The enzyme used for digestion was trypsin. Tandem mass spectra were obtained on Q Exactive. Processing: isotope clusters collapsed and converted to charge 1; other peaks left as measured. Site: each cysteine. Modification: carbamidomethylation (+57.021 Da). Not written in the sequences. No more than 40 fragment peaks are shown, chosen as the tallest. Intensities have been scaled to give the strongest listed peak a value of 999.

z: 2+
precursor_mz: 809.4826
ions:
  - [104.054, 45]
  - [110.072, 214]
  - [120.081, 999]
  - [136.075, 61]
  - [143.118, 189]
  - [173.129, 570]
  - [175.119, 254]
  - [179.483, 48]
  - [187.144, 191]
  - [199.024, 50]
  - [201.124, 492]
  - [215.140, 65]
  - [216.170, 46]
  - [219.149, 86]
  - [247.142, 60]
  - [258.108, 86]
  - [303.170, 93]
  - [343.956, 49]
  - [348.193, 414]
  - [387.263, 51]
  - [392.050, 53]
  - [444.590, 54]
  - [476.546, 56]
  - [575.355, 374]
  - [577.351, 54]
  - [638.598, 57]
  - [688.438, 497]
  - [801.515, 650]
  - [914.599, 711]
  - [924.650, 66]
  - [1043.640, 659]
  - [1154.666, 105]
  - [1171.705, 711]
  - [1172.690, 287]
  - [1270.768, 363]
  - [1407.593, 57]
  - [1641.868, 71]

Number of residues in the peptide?
Residue count: 14.

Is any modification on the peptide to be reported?
Modifications to report: none.

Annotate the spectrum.
- F immonium, 120.081
- a2, 173.129
- y1, 175.119
- int(TL-CO), 187.144
- b2, 201.124
- int(TL), 215.140
- int(FV-CO), 219.149
- int(FV), 247.142
- int(QE), 258.108
- b3, 348.193
- y5, 575.355
- y10-H2O 2+, 577.351
- y6, 688.438
- y7, 801.515
- y8, 914.599
- y9, 1043.640
- y10-NH3, 1154.666
- y10, 1171.705
- y11, 1270.768

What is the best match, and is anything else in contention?
- SLFVQELLLSTLVR, confident